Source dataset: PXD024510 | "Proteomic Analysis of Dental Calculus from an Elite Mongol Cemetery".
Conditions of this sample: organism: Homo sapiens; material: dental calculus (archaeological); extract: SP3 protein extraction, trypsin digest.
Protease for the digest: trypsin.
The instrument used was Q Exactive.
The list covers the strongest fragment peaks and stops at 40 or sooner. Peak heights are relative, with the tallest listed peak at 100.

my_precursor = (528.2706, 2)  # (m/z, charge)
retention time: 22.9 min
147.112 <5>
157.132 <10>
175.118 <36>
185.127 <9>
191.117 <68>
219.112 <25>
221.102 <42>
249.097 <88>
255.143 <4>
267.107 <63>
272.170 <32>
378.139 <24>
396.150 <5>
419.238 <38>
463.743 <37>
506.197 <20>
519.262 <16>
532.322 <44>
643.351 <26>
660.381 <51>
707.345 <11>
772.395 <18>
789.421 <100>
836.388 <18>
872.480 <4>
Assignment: EHEQIFPR
Est. probability: 0.90
Mods: none
Formula: C47H70N14O14
Precursor mass error: +6.7 ppm
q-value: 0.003
Neutral mass: 1054.527 Da
Identified fragments: 175.118: y1 | 272.170: y2 | 419.238: y3 | 532.322: y4 | 660.381: y5 | 789.421: y6 | 463.743: y7(2+) | 267.107: b2 | 396.150: b3 | 255.143: y2-17 | 643.351: y5-17 | 772.395: y6-17 | 249.097: b2-18 | 378.139: b3-18 | 506.197: b4-18 | 519.262: precursor-18(2+)